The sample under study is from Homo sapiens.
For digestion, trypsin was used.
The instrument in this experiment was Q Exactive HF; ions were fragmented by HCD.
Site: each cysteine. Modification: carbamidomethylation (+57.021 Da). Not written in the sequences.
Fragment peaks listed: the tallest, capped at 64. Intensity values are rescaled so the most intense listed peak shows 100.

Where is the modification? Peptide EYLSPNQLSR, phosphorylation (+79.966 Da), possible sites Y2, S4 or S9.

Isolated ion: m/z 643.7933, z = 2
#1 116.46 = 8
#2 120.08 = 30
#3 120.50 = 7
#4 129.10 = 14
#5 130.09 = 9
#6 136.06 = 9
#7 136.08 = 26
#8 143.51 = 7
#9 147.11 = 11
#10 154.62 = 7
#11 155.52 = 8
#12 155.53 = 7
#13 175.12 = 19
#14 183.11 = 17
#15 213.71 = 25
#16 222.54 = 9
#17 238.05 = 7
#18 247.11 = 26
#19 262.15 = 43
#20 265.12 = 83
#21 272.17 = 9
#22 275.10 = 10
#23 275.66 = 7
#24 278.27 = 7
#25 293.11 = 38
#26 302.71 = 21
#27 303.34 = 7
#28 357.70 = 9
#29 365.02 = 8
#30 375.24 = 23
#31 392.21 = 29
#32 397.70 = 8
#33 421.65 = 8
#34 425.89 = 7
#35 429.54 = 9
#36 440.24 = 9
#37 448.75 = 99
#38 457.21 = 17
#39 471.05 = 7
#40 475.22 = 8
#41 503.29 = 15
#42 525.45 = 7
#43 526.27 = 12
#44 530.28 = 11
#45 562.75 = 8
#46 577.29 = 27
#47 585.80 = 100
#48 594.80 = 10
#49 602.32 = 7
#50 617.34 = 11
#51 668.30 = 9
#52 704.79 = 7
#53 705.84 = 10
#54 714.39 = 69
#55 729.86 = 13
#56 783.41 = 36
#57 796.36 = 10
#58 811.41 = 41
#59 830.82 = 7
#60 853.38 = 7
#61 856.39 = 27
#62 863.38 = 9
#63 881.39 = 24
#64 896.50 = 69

The peptide is EYLS[Phospho]PNQLSR, with the modification on S4. Fits S4, not Y2: b2+ at 293.11 and y7+ at 881.39. y2+ at 262.15, y3+ at 375.24 and y6+ at 714.39 will fit S4 but will not fit S9.

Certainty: 0.99
Identified fragments: 448.75 (y8-H3PO4++), 265.12 (a2+), 896.50 (y8-H3PO4+), 714.39 (y6+), 262.15 (y2+), 293.11 (b2+), 783.41 (y7-H3PO4+), 392.21 (y7-H3PO4++), 136.08 (immonium Y), 881.39 (y7+), 375.24 (y3+), 175.12 (y1+), 503.29 (y4+), 617.34 (y5+), 530.28 (y9-H3PO4++), 594.80 (precursor-H3PO4++), 275.10 (b2-H2O+), 357.70 (y6++), 863.38 (y7-H2O+), 475.22 (b4-H3PO4+)